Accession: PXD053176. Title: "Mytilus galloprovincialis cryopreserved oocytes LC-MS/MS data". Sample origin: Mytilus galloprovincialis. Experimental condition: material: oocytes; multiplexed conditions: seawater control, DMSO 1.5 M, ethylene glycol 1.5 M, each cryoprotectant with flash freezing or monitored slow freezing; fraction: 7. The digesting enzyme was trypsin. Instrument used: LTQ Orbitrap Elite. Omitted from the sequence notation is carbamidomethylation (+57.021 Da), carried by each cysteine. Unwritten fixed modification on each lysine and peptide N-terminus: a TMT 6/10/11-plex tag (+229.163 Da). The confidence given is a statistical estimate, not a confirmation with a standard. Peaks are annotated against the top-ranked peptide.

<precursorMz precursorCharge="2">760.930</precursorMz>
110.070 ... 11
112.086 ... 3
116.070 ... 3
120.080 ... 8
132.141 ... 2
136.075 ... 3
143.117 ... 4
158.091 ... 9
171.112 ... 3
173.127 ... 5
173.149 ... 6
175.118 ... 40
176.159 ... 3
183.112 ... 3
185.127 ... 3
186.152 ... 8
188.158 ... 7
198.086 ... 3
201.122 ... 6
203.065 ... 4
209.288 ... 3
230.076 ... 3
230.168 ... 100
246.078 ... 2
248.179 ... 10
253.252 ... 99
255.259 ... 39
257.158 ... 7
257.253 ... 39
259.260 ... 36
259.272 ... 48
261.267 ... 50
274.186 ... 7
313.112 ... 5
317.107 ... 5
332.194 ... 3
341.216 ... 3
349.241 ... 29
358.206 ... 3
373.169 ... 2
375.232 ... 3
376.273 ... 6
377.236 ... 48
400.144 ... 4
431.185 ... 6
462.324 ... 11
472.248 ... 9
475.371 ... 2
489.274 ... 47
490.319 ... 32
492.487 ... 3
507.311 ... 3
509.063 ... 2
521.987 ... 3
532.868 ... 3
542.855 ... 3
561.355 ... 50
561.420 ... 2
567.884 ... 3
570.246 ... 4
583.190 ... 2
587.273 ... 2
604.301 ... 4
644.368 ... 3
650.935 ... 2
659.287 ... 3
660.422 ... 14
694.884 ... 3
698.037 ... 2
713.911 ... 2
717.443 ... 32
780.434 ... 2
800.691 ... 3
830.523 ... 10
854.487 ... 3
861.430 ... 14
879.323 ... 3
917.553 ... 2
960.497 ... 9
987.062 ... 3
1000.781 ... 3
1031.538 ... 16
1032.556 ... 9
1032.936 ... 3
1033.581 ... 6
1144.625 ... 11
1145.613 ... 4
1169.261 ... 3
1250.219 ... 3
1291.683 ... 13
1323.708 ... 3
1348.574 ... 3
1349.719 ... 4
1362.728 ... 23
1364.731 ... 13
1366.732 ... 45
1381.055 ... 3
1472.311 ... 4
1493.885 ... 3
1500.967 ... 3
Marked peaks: y1 = 175.118, y2 = 274.186, y3 = 375.232, y4 = 489.274, y5 = 604.301, y8 = 861.430, y9 = 960.497, y10 = 1031.538, y11 = 1144.625, b1 = 377.236, b2 = 490.319, b3 = 561.355, b4 = 660.422, b5 = 717.443, b6 = 830.523, b7 = 917.553, y1-NH3 = 158.091, y2-NH3 = 257.158, y3-NH3 = 358.206, y4-NH3 = 472.248, y5-NH3 = 587.273, a1 = 349.241, a2 = 462.324, int. SDN = 317.107, int. LAVG = 341.216, int. GLSD = 373.169, imm. R-NH3 = 112.086, imm. F = 120.080, whole tag = 230.168
Leading candidate: FLAVGLSDNTVR
Reliability: firm, 99%
Elemental formula: C65[13C]4H114N17[15N]O20
Bonds covered: 11 of 11
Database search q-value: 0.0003
Observed mass: 1519.845 Da
Order not shown by the fragments: none